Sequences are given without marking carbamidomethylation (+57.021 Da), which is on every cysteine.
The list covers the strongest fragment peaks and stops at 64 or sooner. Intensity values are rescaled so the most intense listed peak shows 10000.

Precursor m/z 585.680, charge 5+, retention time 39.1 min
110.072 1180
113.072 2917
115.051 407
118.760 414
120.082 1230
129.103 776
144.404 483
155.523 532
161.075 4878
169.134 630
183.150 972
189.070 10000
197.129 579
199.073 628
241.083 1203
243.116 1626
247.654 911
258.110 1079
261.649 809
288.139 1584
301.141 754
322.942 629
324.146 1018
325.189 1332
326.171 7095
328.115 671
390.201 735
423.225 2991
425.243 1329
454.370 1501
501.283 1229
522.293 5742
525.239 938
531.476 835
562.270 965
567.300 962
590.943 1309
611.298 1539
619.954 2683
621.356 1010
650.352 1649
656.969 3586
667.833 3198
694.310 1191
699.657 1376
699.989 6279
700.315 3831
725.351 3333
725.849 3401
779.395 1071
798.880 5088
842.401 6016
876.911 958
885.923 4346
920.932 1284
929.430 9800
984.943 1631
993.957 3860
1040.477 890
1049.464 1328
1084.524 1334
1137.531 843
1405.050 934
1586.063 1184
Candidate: GMVPLDPVQESSSFDLHHEATQSHFK isolated at M+1 (confidence 90%)
PTMs: none
Theoretical neutral mass: 2922.3607 Da
Share of listed intensity explained: 68%
From protein: Zinc finger protein with KRAB and SCAN domains 1 (ZKSCAN1, P17029)
Species: Homo sapiens
Observed mass: 2923.364 Da (M+1 peak)
Order taken from the database: G1-M2, P4-Q9, H18-K26
Fragment ions: 1084.524 (y9) | 611.298 (y10 2+) | 667.833 (y11 2+) | 725.351 (y12 2+) | 798.880 (y13 2+) | 842.401 (y14 2+) | 885.923 (y15 2+) | 590.943 (y15 3+) | 929.430 (y16 2+) | 619.954 (y16 3+) | 993.957 (y17 2+) | 189.070 (b2) | 288.139 (b3) | 129.103 (y1-H2O) | 876.911 (y15-H2O 2+) | 920.932 (y16-NH3 2+) | 984.943 (y17-H2O 2+) | 1049.464 (y18-NH3 2+) | 161.075 (a2) | 169.134 (internal VP-CO) | 197.129 (internal VP) | 258.110 (internal QE) | 325.189 (internal PVQ) | 326.171 (internal PLD) | 423.225 (internal PLDP) | 425.243 (internal VPLD) | 522.293 (internal PLDPV) | 650.352 (internal PLDPVQ) | 110.072 (H immonium) | 120.082 (F immonium) | 725.849 (y12 2+ M+1)

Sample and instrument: Organism of origin: Homo sapiens. The protease here was trypsin. Acquired with HCD fragmentation.